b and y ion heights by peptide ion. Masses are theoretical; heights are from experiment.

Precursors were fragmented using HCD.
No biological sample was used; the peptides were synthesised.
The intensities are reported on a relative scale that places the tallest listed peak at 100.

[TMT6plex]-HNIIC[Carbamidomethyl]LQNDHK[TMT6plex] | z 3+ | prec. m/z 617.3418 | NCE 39
241.140 : 42 <b_2++>
257.171 : 35 <y_2++>
297.682 : 71 <b_3++>
314.684 : 9 <y_3++>
354.224 : 21 <b_4++>
367.229 : 35 <b_1+>
371.706 : 14 <y_4++>
376.276 : 87 <y_1+>
434.239 : 36 <b_5++>
481.272 : 77 <b_2+>
513.335 : 97 <y_2+>
572.293 : 4 <y_7++>
594.356 : 100 <b_3+>
628.362 : 21 <y_3+>
707.440 : 61 <b_4+>
742.405 : 39 <y_4+>
867.471 : 26 <b_5+>
870.463 : 13 <y_5+>
980.555 : 12 <b_6+>
983.547 : 4 <y_6+>
1143.578 : 8 <y_7+>
1222.656 : 4 <b_8+>
1337.683 : 6 <b_9+>

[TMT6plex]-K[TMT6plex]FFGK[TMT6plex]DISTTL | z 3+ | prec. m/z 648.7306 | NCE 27
132.102 : 17 <y_1+>
233.150 : 100 <y_2+>
294.218 : 83 <b_1++>
334.197 : 17 <y_3+>
367.752 : 50 <b_2++>
421.229 : 8 <y_4+>
441.286 : 92 <b_3++>
534.313 : 17 <y_5+>
587.428 : 17 <b_1+>
705.939 : 83 <b_6++>
762.481 : 50 <b_7++>
805.997 : 33 <b_8++>
856.521 : 58 <b_9++>
907.045 : 17 <b_10++>
1063.620 : 17 <y_8+>
1210.688 : 8 <y_9+>
1357.756 : 17 <y_10+>

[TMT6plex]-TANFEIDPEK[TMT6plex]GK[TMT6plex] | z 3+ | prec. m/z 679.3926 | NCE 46
331.218 : 100 <b_1+>
376.276 : 31 <y_1+>
395.781 : 15 <y_3++>
402.255 : 60 <b_2+>
433.297 : 57 <y_2+>
460.302 : 5 <y_4++>
508.829 : 61 <y_5++>
516.298 : 83 <b_3+>
566.342 : 2 <y_6++>
663.366 : 27 <b_4+>
687.406 : 2 <y_8++>
790.555 : 6 <y_3+>
792.409 : 31 <b_5+>
905.493 : 5 <b_6+>
919.598 : 2 <y_4+>
1016.650 : 12 <y_5+>
1020.520 : 16 <b_7+>
1131.677 : 1 <y_6+>

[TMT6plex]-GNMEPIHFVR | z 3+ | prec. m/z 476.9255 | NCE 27
175.119 : 11 <y_1+>
274.187 : 7 <y_2+>
279.661 : 79 <y_4++>
287.192 : 1 <b_1+>
336.203 : 4 <y_5++>
384.729 : 86 <y_6++>
401.235 : 54 <b_2+>
421.256 : 46 <y_3+>
449.251 : 1 <y_7++>
504.760 : 15 <b_7++>
532.275 : 81 <b_3+>
558.315 : 92 <y_4+>
578.295 : 4 <b_8++>
627.829 : 2 <b_9++>
661.318 : 100 <b_4+>
671.399 : 16 <y_5+>
758.370 : 4 <b_5+>
768.452 : 62 <y_6+>
871.455 : 17 <b_6+>
897.494 : 2 <y_7+>

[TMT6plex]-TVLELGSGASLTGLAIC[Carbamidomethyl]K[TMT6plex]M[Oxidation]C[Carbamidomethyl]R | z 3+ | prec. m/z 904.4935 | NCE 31
175.119 : 32 <y_1+>
331.218 : 53 <b_1+>
430.286 : 61 <b_2+>
482.185 : 10 <y_3+>
543.370 : 45 <b_3+>
592.301 : 10 <y_7++>
648.843 : 11 <y_8++>
672.413 : 100 <b_4+>
677.354 : 13 <y_9++>
727.878 : 23 <y_10++>
785.497 : 73 <b_5+>
839.443 : 16 <y_4+>
842.518 : 37 <b_6+>
891.965 : 15 <y_14++>
929.551 : 29 <b_7+>
935.481 : 32 <y_15++>
963.992 : 85 <y_16++>
986.572 : 21 <b_8+>
999.474 : 39 <y_5+>
1020.534 : 68 <y_17++>
1057.609 : 35 <b_9+>
1085.055 : 50 <y_18++>
1112.558 : 27 <y_6+>
1115.648 : 21 <b_18++>
1141.597 : 65 <y_19++>
1144.641 : 32 <b_10+>
1183.595 : 27 <y_7+>
1191.131 : 44 <y_20++>
1269.181 : 26 <b_20++>
1353.700 : 19 <y_9+>
1358.773 : 18 <b_12+>
1415.794 : 13 <b_13+>
1454.748 : 19 <y_10+>

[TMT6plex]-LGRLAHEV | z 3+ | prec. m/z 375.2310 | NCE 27
118.086 : 5 <y_1+>
278.692 : 3 <b_3++>
335.234 : 1 <b_4++>
343.254 : 1 <b_1+>
370.753 : 16 <b_5++>
439.282 : 100 <b_6++>
503.803 : 22 <b_7++>
740.498 : 2 <b_5+>